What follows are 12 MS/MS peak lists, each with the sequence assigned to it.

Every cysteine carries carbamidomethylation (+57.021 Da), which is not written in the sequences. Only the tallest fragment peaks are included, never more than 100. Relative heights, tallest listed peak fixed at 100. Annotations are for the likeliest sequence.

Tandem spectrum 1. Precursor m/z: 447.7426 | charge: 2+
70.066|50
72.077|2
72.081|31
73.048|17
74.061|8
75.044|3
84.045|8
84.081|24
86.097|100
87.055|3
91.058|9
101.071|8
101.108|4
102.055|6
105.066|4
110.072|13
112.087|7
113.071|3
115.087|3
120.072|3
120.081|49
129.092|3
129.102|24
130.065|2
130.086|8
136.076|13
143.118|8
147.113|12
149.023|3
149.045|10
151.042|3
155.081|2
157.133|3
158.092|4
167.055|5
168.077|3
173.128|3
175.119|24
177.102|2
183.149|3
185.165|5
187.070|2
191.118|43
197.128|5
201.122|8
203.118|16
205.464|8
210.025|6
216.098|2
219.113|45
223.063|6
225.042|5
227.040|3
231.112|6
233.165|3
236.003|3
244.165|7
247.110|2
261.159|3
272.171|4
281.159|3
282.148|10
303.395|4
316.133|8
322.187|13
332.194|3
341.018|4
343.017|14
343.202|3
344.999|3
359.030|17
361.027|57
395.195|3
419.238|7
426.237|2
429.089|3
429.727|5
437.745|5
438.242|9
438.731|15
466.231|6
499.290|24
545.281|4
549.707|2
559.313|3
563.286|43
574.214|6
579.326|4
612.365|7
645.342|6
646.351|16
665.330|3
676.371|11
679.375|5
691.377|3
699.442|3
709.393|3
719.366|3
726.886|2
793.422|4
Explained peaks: 147.113 is y1; 395.195 is y3; 466.231 is y4; 563.286 is y5; 282.148 is y5++; 676.371 is y6; 219.113 is b2; 332.194 is b3; 129.102 is y1-H2O; 130.086 is y1-NH3; 499.290 is y5-CH4SO; 545.281 is y5-H2O; 191.118 is a2; 438.731 is parent-H2O++; 316.133 is internal PAM(+15.99); 70.066 is Imm-P; 74.061 is Imm-T; 84.081 is Imm-K-NH3; 86.097 is Imm-L/I; 101.108 is Imm-K; 120.081 is Imm-F
Assignment: AFLPAM(+15.99)TK
Certainty: almost certain

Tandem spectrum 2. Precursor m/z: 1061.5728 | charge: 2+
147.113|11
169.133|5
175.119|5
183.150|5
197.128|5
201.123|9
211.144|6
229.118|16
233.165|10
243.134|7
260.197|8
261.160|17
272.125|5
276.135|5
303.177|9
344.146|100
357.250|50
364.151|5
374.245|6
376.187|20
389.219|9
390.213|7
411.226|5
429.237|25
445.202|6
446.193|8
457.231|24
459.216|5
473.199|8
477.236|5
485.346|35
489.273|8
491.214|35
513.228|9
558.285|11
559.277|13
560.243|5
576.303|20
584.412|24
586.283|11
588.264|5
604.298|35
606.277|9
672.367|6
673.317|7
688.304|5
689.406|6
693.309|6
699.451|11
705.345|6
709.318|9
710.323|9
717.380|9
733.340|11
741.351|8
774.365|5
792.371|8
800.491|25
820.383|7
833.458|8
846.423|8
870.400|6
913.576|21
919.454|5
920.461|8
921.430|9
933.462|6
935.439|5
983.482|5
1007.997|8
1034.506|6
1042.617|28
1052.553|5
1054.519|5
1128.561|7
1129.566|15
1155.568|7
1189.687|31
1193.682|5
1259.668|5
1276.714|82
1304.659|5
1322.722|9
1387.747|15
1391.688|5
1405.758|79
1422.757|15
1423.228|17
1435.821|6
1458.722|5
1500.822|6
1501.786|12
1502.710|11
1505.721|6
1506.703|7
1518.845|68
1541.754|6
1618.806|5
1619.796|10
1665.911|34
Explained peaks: 147.113 is y1; 260.197 is y2; 357.250 is y3; 485.346 is y4; 584.412 is y5; 800.491 is y7; 913.576 is y8; 1042.617 is y9; 1189.687 is y10; 1276.714 is y11; 1405.758 is y12; 1518.845 is y13; 1665.911 is y14; 833.458 is y14++; 229.118 is b2; 344.146 is b3; 457.231 is b4; 604.298 is b5; 717.380 is b6; 846.423 is b7; 933.462 is b8; 1387.747 is y12-H2O; 1500.822 is y13-H2O; 586.283 is b5-H2O; 1304.659 is b11-H2O; 1619.796 is b14-H2O; 201.123 is a2; 429.237 is a4; 576.303 is a5; 1052.553 is parent-H2O++; 183.150 is internal PL-CO; 211.144 is internal PL; 233.165 is internal LF-CO; 243.134 is internal LE; 261.160 is internal LF; 364.151 is internal ESF; 374.245 is internal LFL; 376.187 is internal DLF; 477.236 is internal FLES; 489.273 is internal DLFL; 491.214 is internal DDLF
Assignment: LDDLFLESFEITDVKPLK
Certainty: almost certain

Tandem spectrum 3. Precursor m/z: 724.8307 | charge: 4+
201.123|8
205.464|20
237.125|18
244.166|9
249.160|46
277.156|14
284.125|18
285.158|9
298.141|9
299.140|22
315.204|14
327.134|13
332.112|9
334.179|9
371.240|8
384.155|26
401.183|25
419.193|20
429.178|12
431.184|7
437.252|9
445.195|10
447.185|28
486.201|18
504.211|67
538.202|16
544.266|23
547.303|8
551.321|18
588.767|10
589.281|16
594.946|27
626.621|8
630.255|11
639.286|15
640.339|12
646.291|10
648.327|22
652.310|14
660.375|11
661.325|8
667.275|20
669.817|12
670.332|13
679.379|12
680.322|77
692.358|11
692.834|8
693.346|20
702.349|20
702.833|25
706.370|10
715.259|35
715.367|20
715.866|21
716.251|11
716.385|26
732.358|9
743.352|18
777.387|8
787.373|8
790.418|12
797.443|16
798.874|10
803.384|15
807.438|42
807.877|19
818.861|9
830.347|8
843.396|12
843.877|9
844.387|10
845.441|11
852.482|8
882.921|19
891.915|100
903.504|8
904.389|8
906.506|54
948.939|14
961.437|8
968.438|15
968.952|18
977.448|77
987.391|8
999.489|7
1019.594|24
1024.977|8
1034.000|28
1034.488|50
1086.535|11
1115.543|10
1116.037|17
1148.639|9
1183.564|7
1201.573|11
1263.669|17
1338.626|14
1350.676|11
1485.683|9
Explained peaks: 660.375 is y5; 797.443 is y6; 999.489 is y8; 1086.535 is y9; 1201.573 is y10; 1338.626 is y11; 669.817 is y11++; 1485.683 is y12; 743.352 is y12++; 807.877 is y13++; 843.396 is y14++; 891.915 is y15++; 594.946 is y15+++; 948.939 is y16++; 977.448 is y17++; 1034.000 is y18++; 284.125 is b3; 447.185 is b4; 504.211 is b5; 667.275 is b6; 830.347 is b7; 1183.564 is y10-H2O; 798.874 is y13-H2O++; 882.921 is y15-H2O++; 968.438 is y17-H2O++; 1024.977 is y18-H2O++; 429.178 is b4-H2O; 486.201 is b5-H2O; 419.193 is a4; 285.158 is internal LGN; 298.141 is internal PAE; 334.179 is internal YLG; 384.155 is internal YGY
Assignment: (-17.03)-QATYGYYLGNPAEFHDSSDHHTFKK
Certainty: almost certain

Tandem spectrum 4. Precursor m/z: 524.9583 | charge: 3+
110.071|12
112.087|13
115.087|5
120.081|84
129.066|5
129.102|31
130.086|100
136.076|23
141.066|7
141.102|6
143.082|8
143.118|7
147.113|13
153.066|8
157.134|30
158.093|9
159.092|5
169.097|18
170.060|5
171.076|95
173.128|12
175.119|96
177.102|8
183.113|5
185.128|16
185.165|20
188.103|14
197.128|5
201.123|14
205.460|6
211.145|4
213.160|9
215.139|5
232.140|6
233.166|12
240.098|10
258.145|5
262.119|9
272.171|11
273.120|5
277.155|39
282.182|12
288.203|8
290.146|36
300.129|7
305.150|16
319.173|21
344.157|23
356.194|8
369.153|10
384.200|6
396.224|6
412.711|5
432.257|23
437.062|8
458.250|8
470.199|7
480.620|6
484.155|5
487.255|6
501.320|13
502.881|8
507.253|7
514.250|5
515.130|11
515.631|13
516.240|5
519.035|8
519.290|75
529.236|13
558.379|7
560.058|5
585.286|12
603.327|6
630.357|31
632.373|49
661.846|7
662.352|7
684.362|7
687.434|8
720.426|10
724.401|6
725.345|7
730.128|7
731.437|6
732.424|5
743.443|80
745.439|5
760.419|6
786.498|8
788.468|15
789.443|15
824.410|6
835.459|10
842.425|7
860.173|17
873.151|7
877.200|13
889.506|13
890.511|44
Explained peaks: 175.119 is y1; 232.140 is y2; 319.173 is y3; 432.257 is y4; 519.290 is y5; 632.373 is y6; 731.437 is y7; 788.468 is y8; 889.506 is y9; 630.357 is y13++; 185.128 is b2; 514.250 is b5; 585.286 is b6; 684.362 is b7; 842.425 is b9; 158.093 is y1-NH3; 824.410 is b9-H2O; 157.134 is a2; 258.145 is internal VTG; 112.087 is Imm-R-NH3
Assignment: ALEEAAVTGVLSLSGR
Certainty: almost certain

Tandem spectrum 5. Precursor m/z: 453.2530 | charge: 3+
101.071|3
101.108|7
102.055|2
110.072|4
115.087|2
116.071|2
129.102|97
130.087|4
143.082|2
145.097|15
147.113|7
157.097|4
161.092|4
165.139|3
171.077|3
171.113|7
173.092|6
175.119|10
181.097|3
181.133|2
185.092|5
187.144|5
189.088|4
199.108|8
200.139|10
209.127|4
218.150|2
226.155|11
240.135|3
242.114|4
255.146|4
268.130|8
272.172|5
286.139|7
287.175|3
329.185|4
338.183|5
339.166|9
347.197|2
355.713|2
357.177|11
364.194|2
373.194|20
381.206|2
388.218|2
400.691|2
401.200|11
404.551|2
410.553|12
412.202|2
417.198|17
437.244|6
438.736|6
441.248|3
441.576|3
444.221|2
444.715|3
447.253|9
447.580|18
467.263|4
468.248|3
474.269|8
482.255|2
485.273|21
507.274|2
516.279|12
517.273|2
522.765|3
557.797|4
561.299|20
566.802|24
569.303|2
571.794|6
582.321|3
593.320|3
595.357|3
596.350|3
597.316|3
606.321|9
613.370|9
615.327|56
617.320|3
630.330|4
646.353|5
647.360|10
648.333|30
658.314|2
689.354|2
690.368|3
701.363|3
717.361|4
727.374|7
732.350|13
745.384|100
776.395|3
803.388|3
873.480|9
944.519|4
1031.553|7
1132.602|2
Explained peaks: 175.119 is y1; 272.172 is y2; 474.269 is y4; 561.299 is y5; 648.333 is y6; 745.384 is y7; 373.194 is y7++; 873.480 is y8; 437.244 is y8++; 944.519 is y9; 1031.553 is y10; 516.279 is y10++; 1132.602 is y11; 566.802 is y11++; 615.327 is y12++; 410.553 is y12+++; 226.155 is b2; 485.273 is b5; 613.370 is b6; 355.713 is b7++; 255.146 is y2-NH3; 727.374 is y7-H2O; 364.194 is y7-H2O++; 507.274 is y10-H2O++; 557.797 is y11-H2O++; 606.321 is y12-H2O++; 209.127 is b2-NH3; 199.108 is b4-NH3++; 467.263 is b5-H2O; 468.248 is b5-NH3; 595.357 is b6-H2O; 347.197 is b7-NH3++; 101.108 is a1; 447.253 is parent-H2O+++; 447.580 is parent-NH3+++; 157.097 is internal PS-CO; 161.092 is internal TS-CO; 171.077 is internal TS-H2O; 185.092 is internal PS; 189.088 is internal TS; 200.139 is internal AK; 268.130 is internal PTS-H2O; 286.139 is internal PTS; 357.177 is internal PTSA; 388.218 is internal TSAK; 582.321 is internal PTSAKP
Assignment: KPTSAKPSSTTPR
Certainty: almost certain

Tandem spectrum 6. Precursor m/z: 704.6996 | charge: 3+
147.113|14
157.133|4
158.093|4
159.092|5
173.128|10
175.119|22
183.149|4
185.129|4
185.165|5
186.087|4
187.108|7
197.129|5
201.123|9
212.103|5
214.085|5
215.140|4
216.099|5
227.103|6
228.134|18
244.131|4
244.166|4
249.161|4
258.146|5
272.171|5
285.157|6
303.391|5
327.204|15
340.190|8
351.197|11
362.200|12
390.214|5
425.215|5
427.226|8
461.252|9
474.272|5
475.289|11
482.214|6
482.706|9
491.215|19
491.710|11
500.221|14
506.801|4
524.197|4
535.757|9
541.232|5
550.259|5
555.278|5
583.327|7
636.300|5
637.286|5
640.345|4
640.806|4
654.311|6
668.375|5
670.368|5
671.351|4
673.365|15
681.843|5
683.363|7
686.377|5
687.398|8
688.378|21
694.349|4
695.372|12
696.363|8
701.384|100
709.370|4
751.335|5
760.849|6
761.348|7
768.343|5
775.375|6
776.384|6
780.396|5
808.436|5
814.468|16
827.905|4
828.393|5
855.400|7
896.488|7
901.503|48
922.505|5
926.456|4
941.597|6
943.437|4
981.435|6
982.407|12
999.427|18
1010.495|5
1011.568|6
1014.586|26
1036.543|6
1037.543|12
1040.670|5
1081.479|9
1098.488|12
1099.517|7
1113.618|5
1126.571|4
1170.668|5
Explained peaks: 147.113 is y1; 362.200 is y3; 475.289 is y4; 701.384 is y6; 351.197 is y6++; 814.468 is y7; 901.503 is y8; 1014.586 is y9; 1170.668 is y11; 654.311 is b5; 768.343 is b6; 999.427 is b9; 500.221 is b9++; 1098.488 is b10; 258.146 is y2-NH3; 683.363 is y6-H2O; 212.103 is b2-CH4SO; 524.197 is b4-NH3; 636.300 is b5-H2O; 637.286 is b5-NH3; 981.435 is b9-H2O; 982.407 is b9-NH3; 491.215 is b9-H2O++; 491.710 is b9-NH3++; 1081.479 is b10-NH3; 541.232 is b10-NH3++; 640.806 is b12-H2O++; 173.128 is internal LS-CO; 201.123 is internal LS; 216.099 is internal SQ; 227.103 is internal PE; 228.134 is internal IN; 244.131 is internal SGV; 340.190 is internal LPE; 555.278 is internal PELSQ
Assignment: QM(+15.99)HQINSSGVLSLPELSQK
Certainty: almost certain

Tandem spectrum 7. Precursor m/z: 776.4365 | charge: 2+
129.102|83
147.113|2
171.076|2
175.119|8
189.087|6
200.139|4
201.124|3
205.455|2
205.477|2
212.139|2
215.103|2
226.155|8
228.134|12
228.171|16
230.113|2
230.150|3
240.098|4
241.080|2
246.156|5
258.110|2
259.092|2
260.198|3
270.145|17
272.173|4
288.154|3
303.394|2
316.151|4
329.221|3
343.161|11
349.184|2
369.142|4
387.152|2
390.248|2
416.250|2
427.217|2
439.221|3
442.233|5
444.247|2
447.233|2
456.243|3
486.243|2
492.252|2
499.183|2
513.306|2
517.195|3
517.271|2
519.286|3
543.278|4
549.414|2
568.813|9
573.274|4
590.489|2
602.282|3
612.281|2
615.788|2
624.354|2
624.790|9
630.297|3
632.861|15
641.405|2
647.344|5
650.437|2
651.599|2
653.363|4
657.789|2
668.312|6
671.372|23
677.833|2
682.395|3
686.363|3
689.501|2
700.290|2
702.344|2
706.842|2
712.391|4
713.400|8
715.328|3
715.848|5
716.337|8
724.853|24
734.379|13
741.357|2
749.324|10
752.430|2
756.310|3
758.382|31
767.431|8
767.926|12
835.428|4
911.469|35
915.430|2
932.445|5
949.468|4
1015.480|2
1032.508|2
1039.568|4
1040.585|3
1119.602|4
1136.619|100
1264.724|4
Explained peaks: 175.119 is y1; 349.184 is y3; 486.243 is y4; 573.274 is y5; 686.363 is y6; 911.469 is y8; 456.243 is y8++; 1039.568 is y9; 1136.619 is y10; 568.813 is y10++; 1264.724 is y11; 632.861 is y11++; 682.395 is y12++; 189.087 is b2; 288.154 is b3; 416.250 is b4; 513.306 is b5; 641.405 is b6; 447.233 is y8-H2O++; 1119.602 is y10-NH3; 624.354 is y11-NH3++; 171.076 is b2-H2O; 270.145 is b3-H2O; 767.431 is parent-H2O++; 767.926 is parent-NH3++; 329.221 is internal TVK
Assignment: STVKPKPQLSHSSR
Certainty: almost certain

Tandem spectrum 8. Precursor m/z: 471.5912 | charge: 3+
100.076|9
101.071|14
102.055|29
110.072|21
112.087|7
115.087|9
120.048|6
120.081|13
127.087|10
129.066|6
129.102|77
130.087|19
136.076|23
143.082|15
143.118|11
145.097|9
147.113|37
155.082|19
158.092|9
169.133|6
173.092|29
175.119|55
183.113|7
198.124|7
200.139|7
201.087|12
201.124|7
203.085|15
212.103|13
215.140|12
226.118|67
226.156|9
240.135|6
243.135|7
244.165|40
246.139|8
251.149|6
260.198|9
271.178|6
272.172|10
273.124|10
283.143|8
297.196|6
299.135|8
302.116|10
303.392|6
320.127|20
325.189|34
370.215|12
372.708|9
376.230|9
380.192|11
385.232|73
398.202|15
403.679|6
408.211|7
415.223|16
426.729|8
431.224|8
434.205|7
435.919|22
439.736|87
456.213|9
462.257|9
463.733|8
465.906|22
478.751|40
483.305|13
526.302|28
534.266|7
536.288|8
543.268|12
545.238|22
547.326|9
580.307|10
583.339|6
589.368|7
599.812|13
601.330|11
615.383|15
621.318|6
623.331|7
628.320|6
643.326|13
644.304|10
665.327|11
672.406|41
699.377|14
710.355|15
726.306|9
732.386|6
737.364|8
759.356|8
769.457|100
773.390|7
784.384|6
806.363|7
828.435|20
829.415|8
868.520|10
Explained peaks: 147.113 is y1; 244.165 is y2; 615.383 is y6; 672.406 is y7; 769.457 is y8; 385.232 is y8++; 868.520 is y9; 547.326 is y11++; 173.092 is b2; 320.127 is b3; 545.238 is b5; 644.304 is b6; 129.102 is y1-H2O; 130.087 is y1-NH3; 226.156 is y2-H2O; 376.230 is y8-H2O++; 155.082 is b2-H2O; 302.116 is b3-H2O; 580.307 is b6-CH4SO; 145.097 is a2; 212.103 is internal PGG; 299.135 is internal PGGS; 325.189 is internal PQV; 398.202 is internal PGGSV; 526.302 is internal PGGSVK; 101.071 is Imm-Q
Assignment: ATM(+15.99)PQVPGGSVKPK
Certainty: almost certain

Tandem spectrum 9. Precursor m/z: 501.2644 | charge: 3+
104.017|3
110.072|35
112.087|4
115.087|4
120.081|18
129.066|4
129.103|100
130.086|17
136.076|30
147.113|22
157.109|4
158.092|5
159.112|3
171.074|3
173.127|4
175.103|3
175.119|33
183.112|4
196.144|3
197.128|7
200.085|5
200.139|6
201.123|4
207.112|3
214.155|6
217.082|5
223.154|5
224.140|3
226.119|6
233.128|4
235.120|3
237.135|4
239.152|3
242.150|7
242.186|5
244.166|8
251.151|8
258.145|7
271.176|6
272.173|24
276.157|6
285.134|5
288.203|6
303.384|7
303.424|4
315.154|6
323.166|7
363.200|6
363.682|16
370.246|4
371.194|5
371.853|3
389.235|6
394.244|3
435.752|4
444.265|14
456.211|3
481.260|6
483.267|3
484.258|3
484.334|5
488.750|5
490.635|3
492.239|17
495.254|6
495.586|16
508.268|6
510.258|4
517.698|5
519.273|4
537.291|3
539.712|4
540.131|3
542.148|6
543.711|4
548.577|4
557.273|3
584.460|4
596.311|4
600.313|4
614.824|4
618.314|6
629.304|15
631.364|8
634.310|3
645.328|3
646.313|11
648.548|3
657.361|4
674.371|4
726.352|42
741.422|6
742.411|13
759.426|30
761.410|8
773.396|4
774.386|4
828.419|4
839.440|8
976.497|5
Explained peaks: 175.119 is y1; 363.200 is y3; 492.239 is y4; 629.304 is y5; 315.154 is y5++; 726.352 is y6; 363.682 is y6++; 839.440 is y7; 976.497 is y8; 488.750 is y8++; 557.273 is y9++; 242.150 is b2; 157.109 is y1-H2O; 158.092 is y1-NH3; 224.140 is b2-H2O; 508.268 is b4-H2O; 645.328 is b5-H2O; 646.313 is b5-NH3; 323.166 is b5-H2O++; 214.155 is a2; 495.254 is parent-H2O+++; 495.586 is parent-NH3+++; 110.072 is Imm-H; 112.087 is Imm-R-NH3; 120.081 is Imm-F
Assignment: QLFHHLPHETSR
Certainty: almost certain

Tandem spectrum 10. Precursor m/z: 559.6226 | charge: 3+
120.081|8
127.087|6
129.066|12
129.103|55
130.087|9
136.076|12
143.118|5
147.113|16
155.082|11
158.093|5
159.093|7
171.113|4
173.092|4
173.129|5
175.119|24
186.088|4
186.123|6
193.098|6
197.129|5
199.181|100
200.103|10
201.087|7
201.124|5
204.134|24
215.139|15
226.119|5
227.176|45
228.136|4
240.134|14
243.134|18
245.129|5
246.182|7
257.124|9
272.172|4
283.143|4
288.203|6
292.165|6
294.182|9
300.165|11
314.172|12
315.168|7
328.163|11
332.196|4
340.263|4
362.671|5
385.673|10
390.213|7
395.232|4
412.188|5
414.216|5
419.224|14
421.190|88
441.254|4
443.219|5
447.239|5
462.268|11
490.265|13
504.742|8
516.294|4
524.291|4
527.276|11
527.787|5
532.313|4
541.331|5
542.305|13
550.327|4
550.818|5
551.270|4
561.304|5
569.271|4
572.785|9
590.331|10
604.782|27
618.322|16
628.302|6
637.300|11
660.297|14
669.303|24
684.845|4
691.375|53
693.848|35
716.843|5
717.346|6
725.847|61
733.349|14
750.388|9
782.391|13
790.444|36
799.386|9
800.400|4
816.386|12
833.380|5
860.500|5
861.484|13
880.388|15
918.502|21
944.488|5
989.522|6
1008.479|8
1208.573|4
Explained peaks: 147.113 is y1; 204.134 is y2; 332.196 is y3; 419.224 is y4; 490.265 is y5; 561.304 is y6; 618.322 is y7; 733.349 is y8; 880.388 is y9; 1008.479 is y10; 504.742 is y10++; 569.271 is y11++; 1208.573 is y12; 604.782 is y12++; 669.303 is y13++; 725.847 is y14++; 782.391 is y15++; 227.176 is b2; 340.263 is b3; 129.103 is y1-H2O; 130.087 is y1-NH3; 186.123 is y2-H2O; 315.168 is y3-NH3; 816.386 is y9-CH4SO; 944.488 is y10-CH4SO; 572.785 is y12-CH4SO++; 660.297 is y13-H2O++; 693.848 is y14-CH4SO++; 716.843 is y14-H2O++; 717.346 is y14-NH3++; 750.388 is y15-CH4SO++; 199.181 is a2; 200.103 is internal GAA; 314.172 is internal LEA
Assignment: IILEAEKM(+15.99)DGAASQGK
Certainty: almost certain

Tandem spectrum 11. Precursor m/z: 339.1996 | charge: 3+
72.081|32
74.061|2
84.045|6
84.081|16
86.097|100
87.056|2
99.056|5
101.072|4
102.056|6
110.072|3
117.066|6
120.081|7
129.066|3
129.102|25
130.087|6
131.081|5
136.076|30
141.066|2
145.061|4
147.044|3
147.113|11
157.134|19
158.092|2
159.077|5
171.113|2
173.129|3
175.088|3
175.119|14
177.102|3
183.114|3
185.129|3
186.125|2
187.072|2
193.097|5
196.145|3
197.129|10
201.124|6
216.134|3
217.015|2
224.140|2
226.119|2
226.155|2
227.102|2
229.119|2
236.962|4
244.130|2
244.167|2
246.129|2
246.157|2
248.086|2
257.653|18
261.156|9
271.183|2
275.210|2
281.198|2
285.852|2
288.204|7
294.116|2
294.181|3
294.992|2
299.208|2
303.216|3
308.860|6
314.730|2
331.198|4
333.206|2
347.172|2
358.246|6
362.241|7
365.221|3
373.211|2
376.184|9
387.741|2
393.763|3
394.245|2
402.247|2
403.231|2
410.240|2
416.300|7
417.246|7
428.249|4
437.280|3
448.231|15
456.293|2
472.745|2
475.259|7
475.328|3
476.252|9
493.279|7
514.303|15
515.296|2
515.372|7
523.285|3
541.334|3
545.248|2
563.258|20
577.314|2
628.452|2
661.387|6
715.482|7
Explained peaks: 147.113 is y1; 74.061 is y1++; 261.156 is y2; 131.081 is y2++; 376.184 is y3; 186.125 is b2; 299.208 is b3; 428.249 is b4; 541.334 is b5; 129.102 is y1-H2O; 130.087 is y1-NH3; 244.130 is y2-NH3; 281.198 is b3-H2O; 410.240 is b4-H2O; 72.081 is Imm-V; 84.045 is Imm-E-H2O; 84.081 is Imm-K-NH3; 86.097 is Imm-L/I; 87.056 is Imm-N; 102.056 is Imm-E
Assignment: GKLELVDNK
Certainty: almost certain

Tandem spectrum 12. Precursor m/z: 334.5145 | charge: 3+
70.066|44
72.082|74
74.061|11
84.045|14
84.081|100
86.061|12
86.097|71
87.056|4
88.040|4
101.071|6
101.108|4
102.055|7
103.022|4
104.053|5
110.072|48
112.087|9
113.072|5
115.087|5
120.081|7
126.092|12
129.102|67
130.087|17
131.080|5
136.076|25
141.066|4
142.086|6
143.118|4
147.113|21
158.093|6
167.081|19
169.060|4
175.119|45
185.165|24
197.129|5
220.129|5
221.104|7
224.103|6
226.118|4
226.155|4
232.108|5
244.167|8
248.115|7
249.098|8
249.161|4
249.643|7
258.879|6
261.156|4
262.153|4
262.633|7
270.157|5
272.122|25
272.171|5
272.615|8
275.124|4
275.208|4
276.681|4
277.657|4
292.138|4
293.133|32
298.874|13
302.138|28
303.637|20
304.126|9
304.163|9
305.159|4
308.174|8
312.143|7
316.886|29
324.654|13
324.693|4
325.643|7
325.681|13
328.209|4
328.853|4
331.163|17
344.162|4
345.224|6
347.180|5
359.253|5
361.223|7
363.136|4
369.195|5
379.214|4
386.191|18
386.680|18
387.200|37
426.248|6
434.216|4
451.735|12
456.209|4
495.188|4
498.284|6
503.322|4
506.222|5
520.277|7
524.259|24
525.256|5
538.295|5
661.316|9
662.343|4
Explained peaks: 175.119 is y1; 387.200 is y3; 524.259 is y4; 262.633 is y4++; 661.316 is y5; 331.163 is y5++; 451.735 is y7++; 308.174 is b5++; 158.093 is y1-NH3; 386.191 is y6-H2O++; 386.680 is y6-NH3++; 185.165 is a2; 70.066 is Imm-P; 72.082 is Imm-V; 84.045 is Imm-Q-NH3; 86.097 is Imm-L/I; 88.040 is Imm-D; 101.071 is Imm-Q; 110.072 is Imm-H; 112.087 is Imm-R-NH3
Assignment: VIQHHPDR
Certainty: almost certain

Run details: The sample was prepared from Homo sapiens. Whole cell lysates pulled down with anti-Flag affinity gel; eluates run on SDS-PAGE, Coomassie-stained, all bands excised and in-gel digested; LC-MS/MS on Q Exactive HF; proteins searched against human UniProt at 1% FDR. For digestion, trypsin was used. These are HCD spectra acquired on Q Exactive HF.